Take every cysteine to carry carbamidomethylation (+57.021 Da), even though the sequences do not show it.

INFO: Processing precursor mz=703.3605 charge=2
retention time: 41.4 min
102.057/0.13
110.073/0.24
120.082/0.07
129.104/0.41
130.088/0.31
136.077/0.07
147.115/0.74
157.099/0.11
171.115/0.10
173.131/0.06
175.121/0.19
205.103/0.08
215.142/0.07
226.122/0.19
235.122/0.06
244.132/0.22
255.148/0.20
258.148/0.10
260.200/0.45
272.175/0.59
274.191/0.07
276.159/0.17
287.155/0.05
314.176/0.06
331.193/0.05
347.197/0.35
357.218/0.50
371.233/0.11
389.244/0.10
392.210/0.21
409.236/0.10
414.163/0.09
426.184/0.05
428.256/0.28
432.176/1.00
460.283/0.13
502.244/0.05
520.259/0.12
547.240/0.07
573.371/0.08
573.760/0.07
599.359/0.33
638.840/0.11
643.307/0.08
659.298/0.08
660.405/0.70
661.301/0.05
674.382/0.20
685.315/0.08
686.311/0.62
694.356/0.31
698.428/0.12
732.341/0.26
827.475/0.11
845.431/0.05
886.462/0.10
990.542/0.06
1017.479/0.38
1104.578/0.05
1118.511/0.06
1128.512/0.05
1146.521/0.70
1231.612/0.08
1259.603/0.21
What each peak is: a1 = 102.057, F immonium = 120.082, y1-H2O = 129.104, y1-NH3 = 130.088, y1 = 147.115, y2 = 260.200, y3-H2O = 371.233, y3 = 389.244, b4-H2O = 502.244, b4 = 520.259, b10++ = 573.760, y11++ = 638.840, y6 = 674.382, precursor-H2O++ = 694.356, b6 = 732.341, b7 = 845.431, y8 = 886.462, b9 = 1017.479, b10-H2O = 1128.512, b10 = 1146.521, a11 = 1231.612, b11 = 1259.603
Putative IDs: {"ESFRPDLGDEIK": "99%"}
Modified residues: none | Precursor mass error: +12.8 ppm | Share of listed intensity explained: 39% | Cleavages seen: 7 of 11

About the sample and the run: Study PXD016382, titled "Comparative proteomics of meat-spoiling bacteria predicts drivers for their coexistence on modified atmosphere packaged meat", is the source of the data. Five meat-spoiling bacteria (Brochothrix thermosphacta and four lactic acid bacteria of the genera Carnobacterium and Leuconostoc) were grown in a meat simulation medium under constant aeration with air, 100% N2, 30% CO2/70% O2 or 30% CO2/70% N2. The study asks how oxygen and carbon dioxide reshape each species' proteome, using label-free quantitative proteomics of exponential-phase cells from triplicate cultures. Sample details: material: bacterial cells; medium: meat simulation medium; time: exponential growth phase. The proteins had been digested by trypsin. The instrument was Q Exactive HF-X, and the fragmentation method was HCD.